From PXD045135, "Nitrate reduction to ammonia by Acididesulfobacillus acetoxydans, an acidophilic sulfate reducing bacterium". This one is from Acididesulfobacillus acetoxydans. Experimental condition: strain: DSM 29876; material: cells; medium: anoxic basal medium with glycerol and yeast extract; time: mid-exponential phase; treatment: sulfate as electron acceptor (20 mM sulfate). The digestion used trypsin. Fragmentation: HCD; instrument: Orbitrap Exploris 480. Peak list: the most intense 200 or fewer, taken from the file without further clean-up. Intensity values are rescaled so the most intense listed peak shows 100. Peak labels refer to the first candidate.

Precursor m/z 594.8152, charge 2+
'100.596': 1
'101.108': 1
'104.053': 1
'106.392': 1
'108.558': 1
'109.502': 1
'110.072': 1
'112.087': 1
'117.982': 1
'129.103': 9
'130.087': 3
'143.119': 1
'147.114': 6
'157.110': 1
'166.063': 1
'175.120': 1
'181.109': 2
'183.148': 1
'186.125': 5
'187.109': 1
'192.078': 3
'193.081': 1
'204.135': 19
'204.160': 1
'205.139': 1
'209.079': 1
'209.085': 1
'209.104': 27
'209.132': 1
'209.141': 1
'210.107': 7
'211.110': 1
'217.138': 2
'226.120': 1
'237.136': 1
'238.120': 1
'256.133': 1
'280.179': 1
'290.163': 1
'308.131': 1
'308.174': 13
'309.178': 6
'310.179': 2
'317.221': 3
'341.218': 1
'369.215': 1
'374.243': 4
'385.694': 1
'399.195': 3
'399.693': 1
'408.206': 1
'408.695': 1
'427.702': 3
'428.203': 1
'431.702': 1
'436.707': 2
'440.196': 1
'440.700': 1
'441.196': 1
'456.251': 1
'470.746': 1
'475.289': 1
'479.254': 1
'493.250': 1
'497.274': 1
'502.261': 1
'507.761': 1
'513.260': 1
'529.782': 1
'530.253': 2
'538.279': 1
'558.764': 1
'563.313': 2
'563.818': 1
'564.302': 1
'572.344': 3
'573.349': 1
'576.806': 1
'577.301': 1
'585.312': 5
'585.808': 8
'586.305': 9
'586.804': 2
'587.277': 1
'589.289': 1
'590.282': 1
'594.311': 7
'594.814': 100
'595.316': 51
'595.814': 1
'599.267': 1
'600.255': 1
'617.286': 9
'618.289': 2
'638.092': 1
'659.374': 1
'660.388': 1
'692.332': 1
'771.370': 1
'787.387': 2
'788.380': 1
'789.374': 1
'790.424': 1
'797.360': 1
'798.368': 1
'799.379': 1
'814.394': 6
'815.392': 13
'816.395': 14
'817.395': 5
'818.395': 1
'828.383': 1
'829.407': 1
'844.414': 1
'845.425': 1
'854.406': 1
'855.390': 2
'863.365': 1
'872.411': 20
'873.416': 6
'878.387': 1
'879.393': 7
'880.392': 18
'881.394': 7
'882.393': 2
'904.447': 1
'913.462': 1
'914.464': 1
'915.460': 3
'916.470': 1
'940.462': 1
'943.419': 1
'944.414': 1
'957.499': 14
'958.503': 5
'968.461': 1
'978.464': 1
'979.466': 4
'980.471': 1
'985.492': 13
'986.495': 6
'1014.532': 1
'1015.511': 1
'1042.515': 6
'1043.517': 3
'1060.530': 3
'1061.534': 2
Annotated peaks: 147.114 is y1 +K | 204.135 is y2 +G | 317.221 is y3 +I | 374.243 is y4 +G | 475.289 is y5 +T | 572.344 is y6 +P | 659.374 is y7 +S | 790.424 is y8 +M | 530.253 is b4 | 617.286 is b5 +S | 815.392 is b7 +PT | 872.411 is b8 +G | 436.707 is b8 2+ | 985.492 is b9 +I | 493.250 is b9 2+ | 1042.515 is b10 +G | 129.103 is y1-H2O | 130.087 is y1-NH3 | 186.125 is y2-H2O | 187.109 is y2-NH3 | 507.761 is y10-H2O 2+ | 600.255 is b5-NH3 | 798.368 is b7-NH3 | 399.195 is b7-H2O 2+ | 854.406 is b8-H2O | 855.390 is b8-NH3 | 427.702 is b8-H2O 2+ | 968.461 is b9-NH3 | 502.261 is a4 | 589.289 is a5 | 787.387 is a7 | 844.414 is a8 | 957.499 is a9 | 585.808 is prec-H2O 2+ | 586.305 is prec-NH3 2+ | 594.814 is prec 2+ | 238.120 is int(PTG-H2O) | 256.133 is int(PTG) | 369.215 is int(PTGI) | 101.108 is Imm-K | 104.053 is Imm-M | 112.087 is Imm-R-NH3 | 205.139 is y2 M+1 | 399.693 is b7-H2O 2+ M+1 | 428.203 is b8-H2O 2+ M+1 | 573.349 is y6 M+1 | 586.804 is prec-NH3 2+ M+1 | 595.316 is prec 2+ M+1 | 595.814 is prec 2+ M+2 | 618.289 is b5 M+1 | 799.379 is b7-NH3 M+1 | 873.416 is b8 M+1 | 958.503 is a9 M+1 | 986.495 is b9 M+1 | 1043.517 is b10 M+1
Assignment: RQNMSPTGIGK
Confidence in the match: 99%
Chemical formula: C48H85N17O16S
Share of listed intensity explained: 64%
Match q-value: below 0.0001
Taxon: Acididesulfobacillus acetoxydans
Residues the ladder does not order: R1-N3